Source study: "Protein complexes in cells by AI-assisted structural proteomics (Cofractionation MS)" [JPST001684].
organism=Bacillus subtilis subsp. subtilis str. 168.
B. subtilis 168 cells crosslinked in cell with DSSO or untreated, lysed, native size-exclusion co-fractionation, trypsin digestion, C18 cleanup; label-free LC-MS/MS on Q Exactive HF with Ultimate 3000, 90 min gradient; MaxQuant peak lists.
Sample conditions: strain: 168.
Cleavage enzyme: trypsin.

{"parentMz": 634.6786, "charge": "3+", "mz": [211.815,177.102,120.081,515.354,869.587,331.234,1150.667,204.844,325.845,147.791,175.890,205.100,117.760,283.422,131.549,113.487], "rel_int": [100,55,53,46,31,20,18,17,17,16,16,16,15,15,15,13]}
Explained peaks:
- y_3, 331.23
- y_5, 515.35
- y_9, 869.59
- b_2, 205.10
- a_2, 177.10
- Imm-F, 120.08
Match: GFDGDALEEVGAIIALALK
Probability correct: 60%
Runners-up: anything else, 40%
Observed mass: 1901.014 Da